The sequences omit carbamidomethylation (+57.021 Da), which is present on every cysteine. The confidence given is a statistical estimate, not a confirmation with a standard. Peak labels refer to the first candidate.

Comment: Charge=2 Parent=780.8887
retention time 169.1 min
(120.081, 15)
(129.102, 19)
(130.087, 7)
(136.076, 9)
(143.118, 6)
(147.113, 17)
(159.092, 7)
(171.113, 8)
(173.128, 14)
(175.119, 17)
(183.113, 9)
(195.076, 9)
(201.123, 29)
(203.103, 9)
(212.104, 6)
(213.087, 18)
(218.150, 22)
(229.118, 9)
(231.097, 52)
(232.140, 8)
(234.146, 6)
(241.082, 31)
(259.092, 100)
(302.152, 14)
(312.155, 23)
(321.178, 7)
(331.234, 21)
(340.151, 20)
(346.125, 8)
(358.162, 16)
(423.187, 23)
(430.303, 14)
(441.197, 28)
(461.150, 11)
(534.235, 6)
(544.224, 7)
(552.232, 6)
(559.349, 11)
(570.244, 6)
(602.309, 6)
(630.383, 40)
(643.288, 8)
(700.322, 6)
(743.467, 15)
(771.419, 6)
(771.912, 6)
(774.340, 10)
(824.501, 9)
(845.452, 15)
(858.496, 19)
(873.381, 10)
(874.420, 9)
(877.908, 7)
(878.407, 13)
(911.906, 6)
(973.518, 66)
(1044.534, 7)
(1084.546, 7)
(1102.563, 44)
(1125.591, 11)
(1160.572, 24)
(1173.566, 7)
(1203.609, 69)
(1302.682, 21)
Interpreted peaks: 259.092: b2, 1203.609: y11, 973.518: y9, 231.097: a2, 1102.563: y10, 630.383: y6, 241.082: b2-H2O, 201.123: y2-NH3, 441.197: b4-H2O, 218.150: y2, 1302.682: y12, 331.234: y3, 340.151: b3-H2O, 858.496: y8, 129.102: y1-H2O, 147.113: y1, 358.162: b3, 743.467: y7, 430.303: y4, 461.150: internal-TEDD, 559.349: y5, 229.118: internal-EV, 346.125: internal-TED, 1084.546: y10-H2O, 130.087: y1-NH3, 602.309: y11++, 570.244: b5-H2O
Potential peptides: {"EEVTEDDIAEVIAK": "very high, 99%"}
PTMs: none | Theoretical neutral mass: 1559.7566 Da | Precursor mass error: +4.0 ppm | Share of listed intensity explained: 65%

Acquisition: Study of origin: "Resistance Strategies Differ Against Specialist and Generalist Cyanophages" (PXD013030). Experimental condition: organism: Synechococcus; treatment: cyanophage infection. The proteins underwent trypsin digestion. MS instrument: Q Exactive | fragmentation: HCD.